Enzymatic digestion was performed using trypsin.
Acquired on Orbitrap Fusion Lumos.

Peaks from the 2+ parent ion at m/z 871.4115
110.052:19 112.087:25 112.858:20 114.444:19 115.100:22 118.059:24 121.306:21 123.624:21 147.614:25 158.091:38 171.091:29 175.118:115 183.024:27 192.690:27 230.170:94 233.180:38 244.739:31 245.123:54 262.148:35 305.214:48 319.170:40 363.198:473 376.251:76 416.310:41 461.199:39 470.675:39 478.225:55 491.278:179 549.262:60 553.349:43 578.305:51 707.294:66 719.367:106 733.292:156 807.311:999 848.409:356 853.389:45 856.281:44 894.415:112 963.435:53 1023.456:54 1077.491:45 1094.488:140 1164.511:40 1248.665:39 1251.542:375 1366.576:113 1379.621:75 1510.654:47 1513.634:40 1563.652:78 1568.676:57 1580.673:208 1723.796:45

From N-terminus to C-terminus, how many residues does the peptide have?
Residue count: 14.

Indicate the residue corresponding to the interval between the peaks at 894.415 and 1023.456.
Taking the difference yields 129.041, in agreement with glutamate (E), residue mass 129.043.

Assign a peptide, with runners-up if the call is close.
{"(tmtpro)-ADSSNDEAVADTSR": "99%"}

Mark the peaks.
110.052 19 n/a
112.087 25 imm(R-NH3)
112.858 20 n/a
114.444 19 n/a
115.100 22 n/a
118.059 24 n/a
121.306 21 n/a
123.624 21 n/a
147.614 25 n/a
158.091 38 y1-NH3
171.091 29 n/a
175.118 115 y1
183.024 27 n/a
192.690 27 n/a
230.170 94 n/a
233.180 38 n/a
244.739 31 n/a
245.123 54 y2-NH3
262.148 35 y2
305.214 48 tag ion
319.170 40 n/a
363.198 473 y3
376.251 76 b1
416.310 41 n/a
461.199 39 y4-NH3
470.675 39 n/a
478.225 55 y4
491.278 179 b2
549.262 60 y5
553.349 43 n/a
578.305 51 b3
707.294 66 n/a
719.367 106 y7
733.292 156 n/a
807.311 999 n/a
848.409 356 y8
853.389 45 n/a
856.281 44 n/a
894.415 112 b6
963.435 53 y9
1023.456 54 b7
1077.491 45 n/a
1094.488 140 b8
1164.511 40 y11
1248.665 39 n/a
1251.542 375 y12
1366.576 113 y13
1379.621 75 b11
1510.654 47 n/a
1513.634 40 n/a
1563.652 78 n/a
1568.676 57 n/a
1580.673 208 n/a
1723.796 45 n/a

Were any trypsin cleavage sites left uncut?
No, none.

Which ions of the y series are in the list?
y1, y2, y3, y4, y5, y7, y8, y9, y11, y12 and y13.